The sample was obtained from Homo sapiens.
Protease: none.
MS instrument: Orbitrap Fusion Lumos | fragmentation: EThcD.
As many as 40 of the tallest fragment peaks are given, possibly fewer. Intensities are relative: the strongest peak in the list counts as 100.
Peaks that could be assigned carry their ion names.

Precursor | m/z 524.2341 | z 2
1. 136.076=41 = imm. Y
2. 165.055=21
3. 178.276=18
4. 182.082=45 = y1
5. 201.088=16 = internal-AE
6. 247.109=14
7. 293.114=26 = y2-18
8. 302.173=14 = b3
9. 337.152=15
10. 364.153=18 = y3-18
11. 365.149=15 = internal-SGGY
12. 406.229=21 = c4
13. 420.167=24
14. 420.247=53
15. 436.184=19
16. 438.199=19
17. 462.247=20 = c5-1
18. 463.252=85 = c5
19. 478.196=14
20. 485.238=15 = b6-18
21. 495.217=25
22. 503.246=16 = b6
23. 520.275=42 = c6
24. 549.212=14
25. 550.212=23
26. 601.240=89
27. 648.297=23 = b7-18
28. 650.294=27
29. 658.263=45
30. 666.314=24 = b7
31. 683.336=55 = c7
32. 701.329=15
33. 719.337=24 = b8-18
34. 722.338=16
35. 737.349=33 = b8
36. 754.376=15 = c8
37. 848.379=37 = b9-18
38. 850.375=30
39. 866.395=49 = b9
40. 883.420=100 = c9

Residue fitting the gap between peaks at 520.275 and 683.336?
Measured gap 163.061 versus residue mass 163.063: a match to tyrosine (Y).

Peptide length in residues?
It has 10 residues.

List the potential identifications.
* STISGGYAEY 99%

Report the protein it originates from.
Quinone oxidoreductase (CRYZ, Q08257), residues 97 to 106.

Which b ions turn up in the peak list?
b3, b6, b7, b8 and b9.

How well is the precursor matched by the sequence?
Against the calculated m/z of 524.2351, the error is -1.9 ppm.